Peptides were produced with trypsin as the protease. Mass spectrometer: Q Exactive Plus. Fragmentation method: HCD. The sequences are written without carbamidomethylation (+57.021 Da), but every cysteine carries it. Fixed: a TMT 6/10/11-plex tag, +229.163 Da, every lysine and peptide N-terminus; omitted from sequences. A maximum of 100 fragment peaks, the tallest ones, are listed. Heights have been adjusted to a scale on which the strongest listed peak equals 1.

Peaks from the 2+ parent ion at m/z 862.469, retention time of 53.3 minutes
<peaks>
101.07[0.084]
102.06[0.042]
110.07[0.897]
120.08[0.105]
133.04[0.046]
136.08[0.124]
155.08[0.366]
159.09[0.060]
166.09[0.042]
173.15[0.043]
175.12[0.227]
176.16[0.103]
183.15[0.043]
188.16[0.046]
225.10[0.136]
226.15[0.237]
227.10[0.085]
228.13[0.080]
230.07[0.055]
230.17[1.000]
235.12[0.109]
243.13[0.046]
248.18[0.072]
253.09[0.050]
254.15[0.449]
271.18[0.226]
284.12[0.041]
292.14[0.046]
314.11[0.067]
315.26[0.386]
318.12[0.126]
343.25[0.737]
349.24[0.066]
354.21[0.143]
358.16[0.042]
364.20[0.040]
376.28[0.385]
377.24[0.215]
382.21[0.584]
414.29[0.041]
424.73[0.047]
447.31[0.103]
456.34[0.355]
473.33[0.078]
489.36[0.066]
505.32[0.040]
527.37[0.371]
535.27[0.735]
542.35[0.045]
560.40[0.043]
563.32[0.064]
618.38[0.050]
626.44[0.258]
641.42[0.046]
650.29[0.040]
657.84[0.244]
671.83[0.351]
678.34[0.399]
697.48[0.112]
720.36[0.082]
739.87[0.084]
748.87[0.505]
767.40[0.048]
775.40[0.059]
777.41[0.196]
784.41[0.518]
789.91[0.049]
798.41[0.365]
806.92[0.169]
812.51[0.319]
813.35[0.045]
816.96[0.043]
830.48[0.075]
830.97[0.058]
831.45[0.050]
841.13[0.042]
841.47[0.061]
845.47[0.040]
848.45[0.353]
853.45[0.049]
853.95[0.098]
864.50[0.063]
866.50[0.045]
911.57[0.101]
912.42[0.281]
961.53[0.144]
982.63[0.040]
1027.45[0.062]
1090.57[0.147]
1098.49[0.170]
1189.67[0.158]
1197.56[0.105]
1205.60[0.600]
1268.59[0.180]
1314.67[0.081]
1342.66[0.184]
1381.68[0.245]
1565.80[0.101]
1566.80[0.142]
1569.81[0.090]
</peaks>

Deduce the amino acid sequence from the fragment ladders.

Since the precursor at m/z 862.469 has charge 2+, its neutral mass is 1722.923 Da.

y-ion series, C-terminus onward, starting at 19.018 (water plus a proton):
y1 175.12: +156.10 = R
y? 535.27: +360.15 = a stretch of undetermined residues
y? 650.29: +115.02 = D
y? 813.35: +163.06 = Y
y? 912.42: +99.07 = V
y? 1027.45: +115.03 = D
y? 1098.49: +71.04 = A
y? 1197.56: +99.07 = V
y? 1268.59: +71.03 = A
y? 1381.68: +113.09 = L/I
Gap from the last y ion to MH+: 342.25 = L/I with the terminal +229.16

b ions read from the N-terminal end; the starting point is a proton (1.007):
b1 343.25: +342.24 = L/I with the terminal +229.16
b2 456.34: +113.09 = L/I
b3 527.37: +71.03 = A
b4 626.44: +99.07 = V
b5 697.48: +71.04 = A
b6 812.51: +115.03 = D
b7 911.57: +99.06 = V
b9 1189.67: +278.10 = a mass that would fit D + Y, or F + M

These singly charged ions give only part of the sequence: LLAVADVYD(360.15 Da)R. Each L may be isoleucine.

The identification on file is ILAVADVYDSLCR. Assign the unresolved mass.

The gap of 360.15 is SLC(+57.02), calculated 360.147.
Calculated mass 1722.918 Da; observed 1722.923 Da.

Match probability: 0.99
Labelled peaks: 133.04 (imm. C(cam)) | 136.08 (imm. Y) | 175.12 (y1) | 230.17 (intact tag) | 315.26 (a1) | 318.12 (y2-17) | 343.25 (b1) | 456.34 (b2) | 527.37 (b3) | 535.27 (y4) | 626.44 (b4) | 650.29 (y5) | 697.48 (b5) | 812.51 (b6) | 813.35 (y6) | 853.95 (prec-17^2) | 911.57 (b7) | 912.42 (y7) | 1027.45 (y8) | 1098.49 (y9) | 1189.67 (b9) | 1197.56 (y10) | 1268.59 (y11) | 1381.68 (y12)